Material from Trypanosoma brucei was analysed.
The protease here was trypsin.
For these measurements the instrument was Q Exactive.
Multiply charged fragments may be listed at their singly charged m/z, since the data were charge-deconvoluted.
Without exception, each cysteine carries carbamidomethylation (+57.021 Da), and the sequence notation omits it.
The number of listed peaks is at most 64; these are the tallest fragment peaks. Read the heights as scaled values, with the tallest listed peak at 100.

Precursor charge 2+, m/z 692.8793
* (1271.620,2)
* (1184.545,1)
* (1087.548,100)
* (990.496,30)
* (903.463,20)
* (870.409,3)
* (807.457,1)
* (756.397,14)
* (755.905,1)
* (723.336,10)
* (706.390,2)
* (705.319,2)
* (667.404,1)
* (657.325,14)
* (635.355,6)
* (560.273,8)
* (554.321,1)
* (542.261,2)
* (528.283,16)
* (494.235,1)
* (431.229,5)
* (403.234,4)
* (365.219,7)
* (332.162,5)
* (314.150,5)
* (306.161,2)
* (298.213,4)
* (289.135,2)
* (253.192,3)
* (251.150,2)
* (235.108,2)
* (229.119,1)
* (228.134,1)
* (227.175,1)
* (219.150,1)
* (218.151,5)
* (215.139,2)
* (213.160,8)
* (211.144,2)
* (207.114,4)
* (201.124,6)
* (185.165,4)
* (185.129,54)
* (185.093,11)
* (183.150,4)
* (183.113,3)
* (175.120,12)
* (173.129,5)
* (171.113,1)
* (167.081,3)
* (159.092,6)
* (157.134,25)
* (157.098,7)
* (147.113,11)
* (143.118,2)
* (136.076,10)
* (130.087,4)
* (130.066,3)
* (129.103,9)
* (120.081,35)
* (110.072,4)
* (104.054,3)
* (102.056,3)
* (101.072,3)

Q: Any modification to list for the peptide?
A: No, none to report.

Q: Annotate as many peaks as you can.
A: imm E 102.056 | imm F 120.081 | y1-H2O 129.103 | y1-NH3 130.087 | imm Y 136.076 | y1 147.113 | internal-PS-CO 157.098 | a2 157.134 | internal-PS-H2O 167.081 | internal-LP-CO 183.150 | internal-PS 185.093 | b2 185.129 | y2-NH3 201.124 | internal-SF-CO 207.114 | internal-LP 211.144 | y2 218.151 | internal-VE 229.119 | internal-SF 235.108 | b3 298.213 | internal-PSF-H2O 314.150 | internal-PSF 332.162 | y3 365.219 | internal-PSFV 431.229 | y4 528.283 | internal-PSFVE 560.273 | y5 657.325 | internal-PSFVEY 723.336 | y6 756.397 | y7 903.463 | y8 990.496 | y9 1087.548

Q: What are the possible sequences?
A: LALPSFVEYFAK
Est. probability: 99%

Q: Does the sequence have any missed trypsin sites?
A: No, none.

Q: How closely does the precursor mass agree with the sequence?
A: By calculation the m/z is 692.8792, which means an error of +0.2 ppm.

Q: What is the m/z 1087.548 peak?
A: The annotation at m/z 1087.548 is y9, which stands for the last 9 residues (PSFVEYFAK), charge 1+.

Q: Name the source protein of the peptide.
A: Uncharacterized protein (Tb07.27M11.680, Q57WR0), residues 182 to 193.